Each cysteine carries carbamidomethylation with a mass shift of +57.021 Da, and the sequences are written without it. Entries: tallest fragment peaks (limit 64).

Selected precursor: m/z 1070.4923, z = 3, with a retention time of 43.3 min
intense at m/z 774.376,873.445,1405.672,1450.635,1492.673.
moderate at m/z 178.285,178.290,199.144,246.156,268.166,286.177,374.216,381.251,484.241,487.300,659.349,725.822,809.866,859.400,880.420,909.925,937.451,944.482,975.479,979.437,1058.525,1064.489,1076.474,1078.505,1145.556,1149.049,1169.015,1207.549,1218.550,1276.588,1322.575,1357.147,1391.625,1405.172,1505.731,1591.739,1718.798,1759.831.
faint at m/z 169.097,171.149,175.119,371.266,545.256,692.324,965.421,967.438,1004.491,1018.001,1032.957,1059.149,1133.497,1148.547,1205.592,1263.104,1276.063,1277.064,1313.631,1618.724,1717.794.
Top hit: YMHLFSGEVE[Methyl]DQPAVTDMSNAVDGDLQAR
Confidence in the match: uncertain, 55%
Other candidates: YMHLFSGE[Methyl]VEDQPAVTDMSNAVDGDLQAR (outside chance, 30%)
Localization is not certain.
Organism: Escherichia coli
Matched peaks (top candidate):
internal-PA: 169.097
y1: 175.119
y2: 246.156
internal-PAV: 268.166
y3: 374.216
internal-PAVTD: 484.241
y4: 487.300
b4: 545.256
y6: 659.349
b5: 692.324
b12^2+: 725.822
y7: 774.376
b14^2+: 809.866
b15^2+: 859.400
y8: 873.445
y17^2+: 880.420
b16^2+: 909.925
y9: 944.482
b8: 965.421
b17^2+: 967.438
b18^2+: 1032.957
y10: 1058.525
b9: 1064.489
b19^2+: 1076.474
b20^2+: 1133.497
y11: 1145.556
b21^2+: 1169.015
b10: 1207.549
b22^2+: 1218.550
b23^2+: 1276.063
y12: 1276.588
b11: 1322.575
y13: 1391.625
b12: 1450.635
y14: 1492.673
y15: 1591.739
b14: 1618.724
b15: 1717.794
b15 isotope: 1718.798
y17: 1759.831

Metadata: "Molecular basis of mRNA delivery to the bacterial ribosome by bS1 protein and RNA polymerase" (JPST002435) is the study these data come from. This sample is of Escherichia coli origin. Sample conditions: fraction: peptide SEC fraction 6. Digestion: trypsin. How were the spectra acquired? On Orbitrap Fusion Lumos, using HCD.